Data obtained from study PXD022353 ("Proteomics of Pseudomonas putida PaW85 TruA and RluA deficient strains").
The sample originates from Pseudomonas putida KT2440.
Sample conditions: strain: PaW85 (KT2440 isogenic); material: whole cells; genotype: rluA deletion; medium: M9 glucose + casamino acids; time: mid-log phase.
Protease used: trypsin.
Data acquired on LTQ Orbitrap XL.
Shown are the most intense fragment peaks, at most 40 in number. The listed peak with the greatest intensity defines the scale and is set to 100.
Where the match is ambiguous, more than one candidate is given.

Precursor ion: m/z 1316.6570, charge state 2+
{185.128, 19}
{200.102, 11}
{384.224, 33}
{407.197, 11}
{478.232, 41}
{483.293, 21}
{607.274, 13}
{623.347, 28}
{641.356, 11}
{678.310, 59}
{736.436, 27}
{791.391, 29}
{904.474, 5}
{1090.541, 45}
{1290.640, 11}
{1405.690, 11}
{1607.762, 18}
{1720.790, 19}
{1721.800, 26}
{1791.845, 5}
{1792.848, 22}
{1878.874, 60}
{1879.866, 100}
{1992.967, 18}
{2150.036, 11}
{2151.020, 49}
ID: AIAQVGTISANSDNSIGEIIAEAMEK
Probability: 99%
Elemental formula: C110H186N30O42S; Precursor mass error: -2.5 ppm; Intensity explained: 83%; Bond coverage: 15 of 25; Source protein: Chaperonin GroEL (groEL, Q88N55); Location: 143-168; Order not fixed by the main ion series: A1-I2, A3-Q4, G6-T7, N11-N14, S15-I16, G17-E18, M24-K26
Fragment matches:
ion	m/z
y18+ isotope	1879.866
y18+	1878.874
y6+	678.310
y10+	1090.541
y4+	478.232
b4+	384.224
y7+	791.391
b7-H2O+	623.347
b8-H2O+	736.436
y16+ isotope	1721.800
b5+	483.293
y16+	1720.790
b2+	185.128
y5+	607.274
int. AQ	200.102
y12+	1290.640
y21+	2150.036
y3+	407.197
b7+	641.356
y17+	1791.845
y8+	904.474